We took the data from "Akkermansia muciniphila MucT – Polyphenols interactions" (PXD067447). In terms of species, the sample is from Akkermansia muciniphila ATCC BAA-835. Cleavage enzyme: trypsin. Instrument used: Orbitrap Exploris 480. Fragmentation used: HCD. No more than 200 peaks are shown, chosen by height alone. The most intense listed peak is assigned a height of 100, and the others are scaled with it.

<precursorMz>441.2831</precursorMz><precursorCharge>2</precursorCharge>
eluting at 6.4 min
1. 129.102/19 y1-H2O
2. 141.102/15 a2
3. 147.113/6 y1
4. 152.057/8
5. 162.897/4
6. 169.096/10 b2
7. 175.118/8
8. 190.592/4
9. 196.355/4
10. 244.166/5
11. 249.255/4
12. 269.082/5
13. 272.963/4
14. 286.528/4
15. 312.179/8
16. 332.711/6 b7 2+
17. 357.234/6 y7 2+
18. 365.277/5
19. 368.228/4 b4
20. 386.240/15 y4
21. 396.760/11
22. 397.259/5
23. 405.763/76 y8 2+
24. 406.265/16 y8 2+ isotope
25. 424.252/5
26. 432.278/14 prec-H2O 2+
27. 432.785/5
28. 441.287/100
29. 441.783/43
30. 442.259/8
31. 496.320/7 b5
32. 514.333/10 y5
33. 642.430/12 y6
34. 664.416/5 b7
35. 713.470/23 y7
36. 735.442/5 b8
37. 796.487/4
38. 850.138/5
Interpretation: APAKKPAAK
Certainty: confident
Could also be: none close
Mods: none
Chemical formula: C40H72N12O10
Share of listed intensity explained: 50%
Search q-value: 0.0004
Source protein: Uncharacterized protein (Amuc_0222, B2UMB6)
Residues whose order the peaks leave open: P6-A7